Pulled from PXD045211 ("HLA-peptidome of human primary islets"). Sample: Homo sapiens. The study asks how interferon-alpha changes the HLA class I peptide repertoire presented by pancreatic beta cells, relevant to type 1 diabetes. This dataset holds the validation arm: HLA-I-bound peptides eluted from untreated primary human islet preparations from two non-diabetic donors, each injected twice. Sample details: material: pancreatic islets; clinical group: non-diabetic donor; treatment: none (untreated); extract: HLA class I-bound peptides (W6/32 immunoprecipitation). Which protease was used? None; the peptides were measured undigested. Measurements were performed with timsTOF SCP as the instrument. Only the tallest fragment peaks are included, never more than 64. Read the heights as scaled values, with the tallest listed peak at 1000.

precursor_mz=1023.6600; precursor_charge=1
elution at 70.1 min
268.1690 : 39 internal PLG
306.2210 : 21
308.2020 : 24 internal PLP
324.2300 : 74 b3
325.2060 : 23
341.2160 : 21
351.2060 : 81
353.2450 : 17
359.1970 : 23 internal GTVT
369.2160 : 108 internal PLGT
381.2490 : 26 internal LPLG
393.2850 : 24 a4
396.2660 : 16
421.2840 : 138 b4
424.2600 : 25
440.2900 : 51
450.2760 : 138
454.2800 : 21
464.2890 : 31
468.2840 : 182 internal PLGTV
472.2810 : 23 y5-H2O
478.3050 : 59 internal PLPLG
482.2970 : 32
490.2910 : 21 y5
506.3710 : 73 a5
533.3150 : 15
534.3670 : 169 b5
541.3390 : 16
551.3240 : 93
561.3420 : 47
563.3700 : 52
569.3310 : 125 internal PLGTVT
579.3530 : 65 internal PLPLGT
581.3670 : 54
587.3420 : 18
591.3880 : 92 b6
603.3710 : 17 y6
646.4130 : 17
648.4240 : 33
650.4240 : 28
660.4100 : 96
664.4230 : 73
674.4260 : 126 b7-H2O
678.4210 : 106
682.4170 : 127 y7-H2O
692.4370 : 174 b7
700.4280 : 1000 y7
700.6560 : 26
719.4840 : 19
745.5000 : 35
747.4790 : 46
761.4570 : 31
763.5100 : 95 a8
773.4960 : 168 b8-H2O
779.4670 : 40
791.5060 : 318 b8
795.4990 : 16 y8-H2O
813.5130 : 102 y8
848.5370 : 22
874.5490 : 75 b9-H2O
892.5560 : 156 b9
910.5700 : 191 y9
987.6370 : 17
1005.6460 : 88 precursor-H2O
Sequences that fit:
1. IPLPLGTVTI: secure
PTMs: none | Intensity explained: 74% | Cleavages seen: 9 of 9 | Neutral mass: 1022.653 Da